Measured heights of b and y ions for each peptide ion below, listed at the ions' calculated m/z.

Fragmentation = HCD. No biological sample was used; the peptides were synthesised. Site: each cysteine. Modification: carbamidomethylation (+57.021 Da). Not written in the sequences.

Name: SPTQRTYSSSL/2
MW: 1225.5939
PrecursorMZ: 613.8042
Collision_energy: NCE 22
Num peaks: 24
132.102 161 y1
185.092 164 b2
219.134 714 y2
286.140 51 b3
306.166 245 y3
393.198 268 y4
414.198 81 b4
417.709 57 b7++
461.225 155 b8++
504.741 296 b9++
521.762 263 y9++
548.257 999 b10++
556.261 119 y5
570.288 571 y10++
570.299 571 b5
657.309 96 y6
671.347 161 b6
813.410 164 y7
834.410 560 b7
921.442 447 b8
941.469 172 y8
1008.474 530 b9
1042.516 279 y9
1095.506 188 b10

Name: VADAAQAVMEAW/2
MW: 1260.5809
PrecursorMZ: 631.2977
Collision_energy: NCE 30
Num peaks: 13
171.113 53 b2
205.097 999 y1
276.134 387 y2
286.140 81 b3
357.177 77 b4
405.177 26 y3
428.214 72 b5
536.217 73 y4
556.273 142 b6
627.310 277 b7
726.378 186 b8
857.419 67 b9
986.461 43 b10

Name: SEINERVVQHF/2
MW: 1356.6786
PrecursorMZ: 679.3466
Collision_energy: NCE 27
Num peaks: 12
166.086 75 y1
217.082 139 b2
303.145 438 y2
431.204 79 y3
514.767 42 y8++
571.309 170 y9++
596.807 415 b10++
828.421 79 b7
927.489 291 b8
1028.527 131 y8
1055.548 999 b9
1141.611 45 y9

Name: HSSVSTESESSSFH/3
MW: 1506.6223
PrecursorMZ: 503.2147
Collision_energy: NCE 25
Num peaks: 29
156.077 346 y1
206.103 4 b4++
225.098 52 b2
239.108 9 y4++
249.619 12 b5++
282.624 56 y5++
303.145 100 y2
312.130 28 b3
347.146 71 y6++
364.664 78 b7++
390.177 197 y3
390.662 157 y7++
408.180 118 b8++
411.199 191 b4
455.183 27 y8++
472.701 25 b9++
477.209 335 y4
498.231 233 b5
505.707 24 y9++
516.217 37 b10++
564.241 999 y5
599.278 232 b6
693.284 288 y6
728.321 408 b7
780.316 567 y7
815.353 101 b8
909.358 62 y8
944.396 39 b9
1010.406 7 y9

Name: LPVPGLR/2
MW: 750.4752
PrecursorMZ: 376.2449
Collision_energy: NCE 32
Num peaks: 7
175.119 106 y1
211.144 232 b2
221.642 100 y4++
319.703 39 y6++
442.277 999 y4
541.346 190 y5
638.398 259 y6

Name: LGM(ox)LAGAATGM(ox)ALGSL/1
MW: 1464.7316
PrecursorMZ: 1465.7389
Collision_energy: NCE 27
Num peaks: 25
318.148 106 b3
389.239 45 y4
431.232 33 b4
460.277 71 y5
502.269 220 b5
559.291 101 b6
607.312 111 y6
630.328 515 b7
664.333 172 y7
701.365 783 b8
765.381 614 y8
802.413 580 b9
836.418 688 y9
859.434 262 b10
907.455 201 y10
964.477 824 y11
1006.470 480 b11
1035.514 323 y12
1077.507 899 b12
1148.598 122 y13
1190.591 999 b13
1247.612 356 b14
1295.633 77 y14
1334.644 319 b15
1352.655 49 y15

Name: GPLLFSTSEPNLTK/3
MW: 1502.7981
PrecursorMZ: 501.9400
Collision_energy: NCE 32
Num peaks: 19
147.113 129 y1
155.081 817 b2
248.160 133 y2
268.166 848 b3
286.674 643 y5++
361.245 79 y3
381.250 369 b4
475.287 56 y4
528.318 369 b5
562.285 29 y10++
572.340 999 y5
615.350 98 b6
701.383 120 y6
716.398 95 b7
788.415 241 y7
803.430 21 b8
889.463 55 y8
932.472 27 b9
976.495 52 y9

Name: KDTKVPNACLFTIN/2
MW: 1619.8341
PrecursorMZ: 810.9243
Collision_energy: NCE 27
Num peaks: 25
133.061 125 y1
244.129 137 b2
246.145 227 y2
345.177 44 b3
347.193 96 y3
473.272 200 b4
494.261 75 y4
507.755 34 b9++
564.298 183 b10++
572.340 999 b5
607.345 25 y5
637.832 276 b11++
669.393 23 b6
688.356 617 b12++
744.898 493 b13++
767.376 19 y6
783.436 49 b7
854.473 111 b8
1014.504 72 b9
1049.508 309 y9
1127.588 146 b10
1148.577 16 y10
1274.656 154 b11
1375.704 75 b12
1377.719 34 y12

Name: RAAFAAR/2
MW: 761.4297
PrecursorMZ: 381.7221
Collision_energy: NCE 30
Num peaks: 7
175.119 999 y1
446.251 216 b4
464.262 70 y4
517.288 343 b5
535.299 286 y5
588.325 275 b6
606.336 500 y6

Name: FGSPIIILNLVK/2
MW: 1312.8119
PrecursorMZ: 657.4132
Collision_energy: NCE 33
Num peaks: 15
147.113 454 y1
205.097 739 b2
246.181 158 y2
292.129 368 b3
359.265 130 y3
473.308 538 y4
502.266 85 b5
511.852 579 y9++
586.392 496 y5
699.476 664 y6
812.560 999 y7
925.644 330 y8
1022.697 576 y9
1166.751 119 y11
1167.714 93 b11

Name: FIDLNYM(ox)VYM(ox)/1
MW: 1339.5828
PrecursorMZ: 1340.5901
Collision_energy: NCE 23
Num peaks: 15
166.053 11 y1
329.117 91 y2
376.187 18 b3
428.185 30 y3
489.271 14 b4
575.220 370 y4
603.314 94 b5
738.284 357 y5
766.377 238 b6
852.327 217 y6
913.412 464 b7
965.411 114 y7
1012.481 999 b8
1080.438 165 y8
1175.544 601 b9

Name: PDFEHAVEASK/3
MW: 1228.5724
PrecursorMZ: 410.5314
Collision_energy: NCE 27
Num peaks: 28
147.113 251 y1
213.087 214 b2
234.145 255 y2
267.150 13 y5++
302.669 7 y6++
305.182 270 y3
313.632 805 b5++
349.151 393 b6++
360.155 97 b3
371.198 374 y7++
398.685 129 b7++
434.225 308 y4
435.719 117 y8++
463.206 254 b8++
489.198 249 b4
498.725 116 b9++
509.254 323 y9++
533.293 402 y5
542.241 24 b10++
566.767 999 y10++
604.330 478 y6
626.257 156 b5
697.294 145 b6
741.389 188 y7
796.362 43 b7
870.432 66 y8
925.405 53 b8
996.442 24 b9